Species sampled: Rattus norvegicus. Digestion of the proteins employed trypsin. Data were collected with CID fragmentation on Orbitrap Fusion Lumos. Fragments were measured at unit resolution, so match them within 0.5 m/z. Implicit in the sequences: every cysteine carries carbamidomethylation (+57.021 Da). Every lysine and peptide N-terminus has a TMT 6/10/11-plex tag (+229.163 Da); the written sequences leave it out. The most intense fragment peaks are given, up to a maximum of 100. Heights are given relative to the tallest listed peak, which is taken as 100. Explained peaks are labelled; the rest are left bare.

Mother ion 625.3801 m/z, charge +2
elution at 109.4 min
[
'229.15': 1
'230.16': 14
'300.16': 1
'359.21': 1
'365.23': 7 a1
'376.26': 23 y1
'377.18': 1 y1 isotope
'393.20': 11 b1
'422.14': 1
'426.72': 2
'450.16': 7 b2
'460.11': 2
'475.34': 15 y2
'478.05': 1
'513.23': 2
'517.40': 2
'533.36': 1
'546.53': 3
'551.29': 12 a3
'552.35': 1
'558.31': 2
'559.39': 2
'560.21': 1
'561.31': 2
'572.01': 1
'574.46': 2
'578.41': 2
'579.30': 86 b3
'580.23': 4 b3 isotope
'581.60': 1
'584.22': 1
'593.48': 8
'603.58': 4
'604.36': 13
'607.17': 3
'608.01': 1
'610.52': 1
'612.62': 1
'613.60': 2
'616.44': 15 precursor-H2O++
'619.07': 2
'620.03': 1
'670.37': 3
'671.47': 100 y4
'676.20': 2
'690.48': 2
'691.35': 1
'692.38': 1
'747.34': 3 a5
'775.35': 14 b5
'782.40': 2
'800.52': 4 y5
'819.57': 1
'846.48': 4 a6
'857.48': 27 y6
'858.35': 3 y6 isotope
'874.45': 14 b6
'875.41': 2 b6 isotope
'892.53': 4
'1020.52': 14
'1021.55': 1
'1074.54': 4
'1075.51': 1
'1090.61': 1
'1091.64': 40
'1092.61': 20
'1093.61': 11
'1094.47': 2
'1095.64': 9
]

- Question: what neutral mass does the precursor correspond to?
  With 1.00728 as the proton mass, (m/z − 1.00728) × 2 = 1248.746 Da.

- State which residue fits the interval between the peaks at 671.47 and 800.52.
  The gap is 129.05, which matches glutamate (E), residue mass 129.04.

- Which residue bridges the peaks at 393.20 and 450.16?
  Subtraction gives 56.96, which matches the residue mass of glycine (G) (57.02).

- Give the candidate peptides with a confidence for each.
  YGEPVVK
Estimated confidence: almost certain

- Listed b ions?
  b1, b2, b3, b5 and b6.